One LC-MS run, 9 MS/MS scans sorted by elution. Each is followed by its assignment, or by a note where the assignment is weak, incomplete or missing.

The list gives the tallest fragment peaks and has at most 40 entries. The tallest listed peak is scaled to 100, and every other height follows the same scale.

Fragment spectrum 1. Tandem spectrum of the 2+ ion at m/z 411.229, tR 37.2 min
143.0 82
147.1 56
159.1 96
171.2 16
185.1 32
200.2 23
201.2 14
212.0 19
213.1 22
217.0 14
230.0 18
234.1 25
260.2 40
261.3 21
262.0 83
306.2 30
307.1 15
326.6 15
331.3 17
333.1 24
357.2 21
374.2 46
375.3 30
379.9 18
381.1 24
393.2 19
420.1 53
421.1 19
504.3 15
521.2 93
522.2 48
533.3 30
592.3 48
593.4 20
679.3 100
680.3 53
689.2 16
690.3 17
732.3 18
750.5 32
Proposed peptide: AASAFNIK (confident, 99%)
Theoretical neutral mass: 820.4443 Da
Explained intensity: 50%
Order not shown by the fragments: none
Interpreted peaks: 147.1 = y1, 260.2 = y2, 374.2 = y3, 521.2 = y4, 592.3 = y5, 679.3 = y6, 750.5 = y7, 143.0 = b2, 230.0 = b3, 357.2 = y3-NH3, 331.3 = y6-H2O++, 732.3 = y7-H2O, 212.0 = b3-H2O, 213.1 = b3-NH3, 593.4 = y5 isotope, 680.3 = y6 isotope

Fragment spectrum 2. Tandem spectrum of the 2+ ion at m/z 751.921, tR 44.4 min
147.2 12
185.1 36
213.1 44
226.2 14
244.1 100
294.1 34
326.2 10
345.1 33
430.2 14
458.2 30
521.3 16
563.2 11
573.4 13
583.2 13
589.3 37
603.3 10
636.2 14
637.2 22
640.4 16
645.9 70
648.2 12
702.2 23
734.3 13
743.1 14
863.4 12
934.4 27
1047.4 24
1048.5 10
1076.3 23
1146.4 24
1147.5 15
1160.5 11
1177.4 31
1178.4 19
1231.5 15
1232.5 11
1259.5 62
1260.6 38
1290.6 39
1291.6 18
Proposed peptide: VILTGQNHGPEIPK (confident, 99%)
Theoretical neutral mass: 1501.8253 Da
Explained intensity: 69%
Order not shown by the fragments: G5-H8, P10-E11
Interpreted peaks: 147.2 = y1, 244.1 = y2, 583.2 = y5, 640.4 = y6, 1076.3 = y10, 1177.4 = y11, 589.3 = y11++, 1290.6 = y12, 645.9 = y12++, 702.2 = y13++, 213.1 = b2, 326.2 = b3, 863.4 = b8, 1146.4 = b11, 1259.5 = b12, 1160.5 = y11-NH3, 185.1 = a2, 1231.5 = a12, 743.1 = parent-H2O++, 1147.5 = b11 isotope, 1178.4 = y11 isotope, 1260.6 = b12 isotope, 1291.6 = y12 isotope

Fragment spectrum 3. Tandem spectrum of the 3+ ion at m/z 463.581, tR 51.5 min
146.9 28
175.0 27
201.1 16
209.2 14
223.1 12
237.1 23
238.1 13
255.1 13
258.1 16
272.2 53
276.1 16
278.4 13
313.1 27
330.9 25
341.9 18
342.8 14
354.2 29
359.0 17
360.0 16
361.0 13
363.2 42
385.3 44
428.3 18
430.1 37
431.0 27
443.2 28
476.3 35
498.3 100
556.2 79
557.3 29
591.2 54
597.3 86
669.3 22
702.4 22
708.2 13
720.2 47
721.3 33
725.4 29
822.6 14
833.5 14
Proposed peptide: KQEGLLEDLSEK (confident, 99%)
Theoretical neutral mass: 1387.7195 Da
Explained intensity: 32%
Order not shown by the fragments: K1-G4
Interpreted peaks: 146.9 = y1, 276.1 = y2, 363.2 = y3, 476.3 = y4, 591.2 = y5, 720.2 = y6, 833.5 = y7, 443.2 = b4, 556.2 = b5, 669.3 = b6, 258.1 = y2-H2O

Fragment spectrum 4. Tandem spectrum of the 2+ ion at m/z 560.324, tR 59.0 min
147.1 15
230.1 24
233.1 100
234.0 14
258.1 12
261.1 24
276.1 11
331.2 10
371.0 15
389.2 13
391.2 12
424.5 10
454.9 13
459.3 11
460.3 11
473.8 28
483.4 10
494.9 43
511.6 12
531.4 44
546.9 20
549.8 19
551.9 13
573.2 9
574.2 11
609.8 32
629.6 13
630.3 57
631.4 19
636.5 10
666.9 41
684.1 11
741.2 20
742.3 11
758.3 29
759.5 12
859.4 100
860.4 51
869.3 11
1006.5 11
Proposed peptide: LFTQVAAIEK (confident, 99%)
Theoretical neutral mass: 1118.6336 Da
Explained intensity: 57%
Order not shown by the fragments: none
Interpreted peaks: 147.1 = y1, 276.1 = y2, 389.2 = y3, 531.4 = y5, 630.3 = y6, 758.3 = y7, 859.4 = y8, 1006.5 = y9, 261.1 = b2, 258.1 = y2-H2O, 494.9 = y9-H2O++, 233.1 = a2, 631.4 = y6 isotope, 860.4 = y8 isotope

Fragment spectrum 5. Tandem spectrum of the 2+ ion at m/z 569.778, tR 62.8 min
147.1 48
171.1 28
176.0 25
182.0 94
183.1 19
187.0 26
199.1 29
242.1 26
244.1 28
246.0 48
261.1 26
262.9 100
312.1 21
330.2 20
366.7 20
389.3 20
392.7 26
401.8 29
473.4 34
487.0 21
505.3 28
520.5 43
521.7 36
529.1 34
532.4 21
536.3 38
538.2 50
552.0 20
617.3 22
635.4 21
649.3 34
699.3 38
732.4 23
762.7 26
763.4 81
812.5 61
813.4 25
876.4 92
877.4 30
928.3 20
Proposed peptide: DM(ox)LNLM(ox)ELK (confident, 99%)
Theoretical neutral mass: 1137.5410 Da
Explained intensity: 33%
Order not shown by the fragments: D1-M2, E7-L8
Interpreted peaks: 147.1 = y1, 389.3 = y3, 536.3 = y4, 649.3 = y5, 763.4 = y6, 876.4 = y7, 262.9 = b2, 242.1 = y2-H2O, 877.4 = y7 isotope

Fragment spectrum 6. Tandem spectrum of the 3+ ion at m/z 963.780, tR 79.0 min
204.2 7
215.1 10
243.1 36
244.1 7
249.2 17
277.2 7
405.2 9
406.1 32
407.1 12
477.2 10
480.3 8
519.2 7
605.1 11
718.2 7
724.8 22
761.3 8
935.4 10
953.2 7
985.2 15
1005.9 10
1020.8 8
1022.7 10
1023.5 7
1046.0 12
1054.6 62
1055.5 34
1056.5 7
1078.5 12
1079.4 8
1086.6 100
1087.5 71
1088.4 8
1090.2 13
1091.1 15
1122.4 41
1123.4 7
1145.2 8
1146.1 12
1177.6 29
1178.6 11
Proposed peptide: IEYIQAPGTMEGGDVM(ox)M(ox)VGNHFYIGK (unlikely, 35%); IEYIQAPGTM(ox)EGGDVMM(ox)VGNHFYIGK (unlikely, 30%); IEYIQAPGTM(ox)EGGDVM(ox)MVGNHFYIGK (unlikely, 20%)
Interpreted peaks (top candidate): 204.2 = y2, 480.3 = y4, 935.4 = y8, 1086.6 = y20++, 724.8 = y20+++, 1122.4 = y21++, 243.1 = b2, 406.1 = b3, 519.2 = b4, 718.2 = b6, 1054.6 = b20-H2O++, 215.1 = a2, 407.1 = b3 isotope

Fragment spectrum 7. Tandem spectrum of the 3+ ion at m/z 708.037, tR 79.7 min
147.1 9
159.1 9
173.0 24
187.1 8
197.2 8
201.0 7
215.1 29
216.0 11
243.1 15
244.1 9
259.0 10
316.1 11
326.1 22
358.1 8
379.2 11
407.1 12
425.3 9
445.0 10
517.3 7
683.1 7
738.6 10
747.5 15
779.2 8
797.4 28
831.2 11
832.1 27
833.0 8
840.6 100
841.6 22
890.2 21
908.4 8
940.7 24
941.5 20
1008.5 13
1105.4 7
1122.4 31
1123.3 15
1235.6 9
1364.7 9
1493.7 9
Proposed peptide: ELTVSVEEINTQFDELKK (confident, 99%)
Theoretical neutral mass: 2121.0841 Da
Explained intensity: 62%
Order not shown by the fragments: E1-L2, S5-V6, T11-Q12, F13-D14, E15-K17
Interpreted peaks: 147.1 = y1, 517.3 = y4, 259.0 = y4++, 779.2 = y6, 1008.5 = y8, 1122.4 = y9, 1235.6 = y10, 1364.7 = y11, 683.1 = y11++, 1493.7 = y12, 747.5 = y12++, 840.6 = y14++, 890.2 = y15++, 940.7 = y16++, 243.1 = b2, 1105.4 = y9-NH3, 738.6 = y12-H2O++, 326.1 = b3-H2O, 425.3 = b4-H2O, 215.1 = a2, 316.1 = a3, 1123.3 = y9 isotope

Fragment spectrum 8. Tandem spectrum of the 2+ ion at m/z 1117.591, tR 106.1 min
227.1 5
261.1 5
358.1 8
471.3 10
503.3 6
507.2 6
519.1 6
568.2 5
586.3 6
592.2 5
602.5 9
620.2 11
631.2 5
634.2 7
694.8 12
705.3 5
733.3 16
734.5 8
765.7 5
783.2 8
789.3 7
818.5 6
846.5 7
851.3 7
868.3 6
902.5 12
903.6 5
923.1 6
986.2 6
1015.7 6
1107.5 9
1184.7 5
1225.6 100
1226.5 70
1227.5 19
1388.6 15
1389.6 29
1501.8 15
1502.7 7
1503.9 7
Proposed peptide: IFDDEILYPLLNGEVVTQR (confident, 99%)
Theoretical neutral mass: 2233.1630 Da
Explained intensity: 69%
Order not shown by the fragments: I1-F2, D3-E5, P9-L10, N12-G13, V16-R19
Interpreted peaks: 503.3 = y4, 602.5 = y5, 902.5 = y8, 1015.7 = y9, 1225.6 = y11, 1388.6 = y12, 694.8 = y12++, 1501.8 = y13, 261.1 = b2, 620.2 = b5, 733.3 = b6, 846.5 = b7, 1503.9 = b13, 358.1 = b3-H2O, 592.2 = a5, 705.3 = a6, 818.5 = a7, 734.5 = b6 isotope, 903.6 = y8 isotope, 1226.5 = y11 isotope, 1502.7 = y13 isotope

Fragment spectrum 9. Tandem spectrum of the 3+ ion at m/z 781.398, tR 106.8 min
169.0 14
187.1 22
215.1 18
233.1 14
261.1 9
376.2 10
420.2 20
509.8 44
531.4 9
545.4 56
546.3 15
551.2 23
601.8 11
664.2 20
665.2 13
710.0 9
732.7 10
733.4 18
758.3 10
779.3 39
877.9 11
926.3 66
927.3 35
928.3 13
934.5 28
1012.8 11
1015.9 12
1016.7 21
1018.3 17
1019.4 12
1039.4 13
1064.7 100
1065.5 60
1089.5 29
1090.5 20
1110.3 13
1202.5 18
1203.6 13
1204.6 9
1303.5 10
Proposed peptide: VDPYLRPLYDALFDIMGSEK (confident, 99%)
Theoretical neutral mass: 2341.1664 Da
Explained intensity: 52%
Order not shown by the fragments: V1-D2, R6-D10, G17-K20
Interpreted peaks: 420.2 = y4, 551.2 = y5, 664.2 = y6, 779.3 = y7, 926.3 = y8, 1039.4 = y9, 1110.3 = y10, 877.9 = y15++, 934.5 = y16++, 1015.9 = y17++, 1064.7 = y18++, 710.0 = y18+++, 215.1 = b2, 1303.5 = b11, 187.1 = a2, 1089.5 = b19-H2O++ or a9, 927.3 = y8 isotope

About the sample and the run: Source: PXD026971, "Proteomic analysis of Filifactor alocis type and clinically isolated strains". The sample was obtained from Filifactor alocis. Digest: trypsin. Mass spectrometer: Orbitrap Fusion. Fragmentation method: HCD. MS2 resolution: low (0.5 m/z tolerance).